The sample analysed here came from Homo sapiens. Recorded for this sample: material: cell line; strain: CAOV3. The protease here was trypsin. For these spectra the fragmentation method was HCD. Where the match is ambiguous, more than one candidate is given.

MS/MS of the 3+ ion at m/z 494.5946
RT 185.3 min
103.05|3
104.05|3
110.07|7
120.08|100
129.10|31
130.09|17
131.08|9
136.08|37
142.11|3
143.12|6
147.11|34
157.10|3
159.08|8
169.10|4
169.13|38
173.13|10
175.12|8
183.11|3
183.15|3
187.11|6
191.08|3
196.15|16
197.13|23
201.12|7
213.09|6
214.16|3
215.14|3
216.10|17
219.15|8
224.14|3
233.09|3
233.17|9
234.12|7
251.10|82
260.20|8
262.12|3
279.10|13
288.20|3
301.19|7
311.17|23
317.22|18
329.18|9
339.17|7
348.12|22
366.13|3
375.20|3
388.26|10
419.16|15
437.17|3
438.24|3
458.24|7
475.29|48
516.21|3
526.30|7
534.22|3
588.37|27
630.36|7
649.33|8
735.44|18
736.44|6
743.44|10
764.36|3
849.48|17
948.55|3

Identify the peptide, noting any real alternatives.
{"DYSAPVNFISAGLK": "very strong, 99%"}

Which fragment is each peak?
120.08 [immonium F]; 129.10 [y1-H2O]; 130.09 [y1-NH3]; 131.08 [internal SA-CO]; 136.08 [immonium Y]; 147.11 [y1]; 159.08 [internal SA]; 169.10 [internal AP]; 169.13 [internal PV-CO]; 173.13 [internal IS-CO]; 183.11 [internal IS-H2O]; 197.13 [internal PV]; 201.12 [internal IS]; 216.10 [internal SAG]; 234.12 [internal NF-CO]; 251.10 [a2]; 260.20 [y2]; 262.12 [internal NF]; 279.10 [b2]; 311.17 [internal PVN]; 317.22 [y3]; 329.18 [internal ISAG]; 348.12 [b3-H2O]; 366.13 [b3]; 375.20 [internal NFI]; 388.26 [y4]; 419.16 [b4-H2O]; 437.17 [b4]; 458.24 [internal PVNF]; 475.29 [y5]; 516.21 [b5-H2O]; 534.22 [b5]; 588.37 [y6]; 735.44 [y7]; 849.48 [y8]; 948.55 [y9]